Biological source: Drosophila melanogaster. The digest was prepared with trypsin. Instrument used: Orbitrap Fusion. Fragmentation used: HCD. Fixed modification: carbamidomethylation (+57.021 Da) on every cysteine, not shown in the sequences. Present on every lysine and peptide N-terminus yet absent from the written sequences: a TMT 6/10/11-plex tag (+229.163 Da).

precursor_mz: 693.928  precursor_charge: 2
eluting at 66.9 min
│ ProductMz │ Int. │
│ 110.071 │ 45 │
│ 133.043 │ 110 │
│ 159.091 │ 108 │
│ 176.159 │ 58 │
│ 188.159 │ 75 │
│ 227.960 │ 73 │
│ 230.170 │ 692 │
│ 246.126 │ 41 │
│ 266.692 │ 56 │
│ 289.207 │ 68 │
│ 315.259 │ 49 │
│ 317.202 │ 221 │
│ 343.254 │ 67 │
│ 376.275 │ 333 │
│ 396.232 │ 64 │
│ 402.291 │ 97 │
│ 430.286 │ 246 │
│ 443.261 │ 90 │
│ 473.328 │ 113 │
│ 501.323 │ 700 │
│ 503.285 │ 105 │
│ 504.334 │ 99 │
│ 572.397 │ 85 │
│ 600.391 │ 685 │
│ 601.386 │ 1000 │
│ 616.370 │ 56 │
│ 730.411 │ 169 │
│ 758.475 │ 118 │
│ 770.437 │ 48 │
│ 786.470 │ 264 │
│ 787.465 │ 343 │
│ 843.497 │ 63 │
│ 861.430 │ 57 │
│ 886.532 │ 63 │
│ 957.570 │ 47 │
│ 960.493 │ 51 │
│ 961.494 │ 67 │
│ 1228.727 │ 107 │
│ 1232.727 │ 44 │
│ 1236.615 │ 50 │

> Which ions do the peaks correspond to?
imm W 159.091, intact tag 230.170, a(1) 289.207, b(1) 317.202, y(1) 376.275, a(2) 402.291, b(2) 430.286, a(3) 473.328, b(3) 501.323, y(2) 504.334, a(4) 572.397, b(4) 600.391, y(3) 601.386, a(5) 758.475, y(4)-17 770.437, b(5) 786.470, y(4) 787.465, y(5) 886.532, y(6) 957.570

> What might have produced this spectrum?
SLAVWPQK
How sure: 99%
Other candidates: none found

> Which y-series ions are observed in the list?
y1, y2, y3, y4, y5 and y6.

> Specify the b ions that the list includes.
b1, b2, b3, b4 and b5.